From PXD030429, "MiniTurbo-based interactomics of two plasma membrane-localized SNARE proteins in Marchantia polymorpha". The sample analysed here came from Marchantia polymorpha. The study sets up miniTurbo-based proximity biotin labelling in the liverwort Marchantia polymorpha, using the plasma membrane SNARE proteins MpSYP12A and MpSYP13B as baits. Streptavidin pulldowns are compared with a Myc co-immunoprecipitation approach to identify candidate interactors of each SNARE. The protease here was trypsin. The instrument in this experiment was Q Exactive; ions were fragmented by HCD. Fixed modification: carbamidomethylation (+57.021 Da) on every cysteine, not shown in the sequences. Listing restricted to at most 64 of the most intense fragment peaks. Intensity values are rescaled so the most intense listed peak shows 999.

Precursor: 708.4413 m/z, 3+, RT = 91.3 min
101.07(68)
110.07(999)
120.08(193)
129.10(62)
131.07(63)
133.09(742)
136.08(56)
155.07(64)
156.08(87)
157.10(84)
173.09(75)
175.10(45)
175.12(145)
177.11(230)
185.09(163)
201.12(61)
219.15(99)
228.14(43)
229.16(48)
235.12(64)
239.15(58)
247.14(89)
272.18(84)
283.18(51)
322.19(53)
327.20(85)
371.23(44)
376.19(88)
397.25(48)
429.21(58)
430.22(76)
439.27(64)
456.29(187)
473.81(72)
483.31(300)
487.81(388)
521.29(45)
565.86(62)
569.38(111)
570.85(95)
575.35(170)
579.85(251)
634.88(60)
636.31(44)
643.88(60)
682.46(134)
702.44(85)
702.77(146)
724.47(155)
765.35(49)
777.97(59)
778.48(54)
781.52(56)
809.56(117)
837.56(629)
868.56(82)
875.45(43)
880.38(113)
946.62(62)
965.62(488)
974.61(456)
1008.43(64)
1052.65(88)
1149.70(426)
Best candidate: RLVELLLHPSPSVLIPALR
Confidence: 99%
Modified residues: none
Chemical formula: C99H171N27O24
Calculated monoisotopic mass: 2122.2990 Da
Precursor mass error: +1.4 ppm
Share of listed intensity explained: 65%
Residues the ladder does not order: R1-L6, S12-V13, P16-L18
Peak assignments: immonium H = 110.07, PS-CO internal = 157.10, y1 = 175.12, PS internal = 185.09, HP internal = 235.12, PSVL internal = 397.25, y4-NH3 = 439.27, y4 = 456.29, y9^2+ = 483.31, b8^2+ = 487.81, y5 = 569.38, b10-H2O^2+ = 570.85, y11^2+ = 575.35, b10^2+ = 579.85, y12-H2O^2+ = 634.88, y12^2+ = 643.88, y6 = 682.46, precursor-H2O^3+ = 702.44, precursor-NH3^3+ = 702.77, b6 = 724.47, b14^2+ = 777.97, a7 = 809.56, b7 = 837.56, y8 = 868.56, a8 = 946.62, y9 = 965.62, b8 = 974.61, y10 = 1052.65, y11 = 1149.70
Probably mixed in: VFEISLADLQQDEDQAFR [z=3] - b2 = 247.14, y2 = 322.19, b3 = 376.19, y4 = 521.29, y5 = 636.31, y6 = 765.35, b8 = 875.45, y7 = 880.38, y8 = 1008.43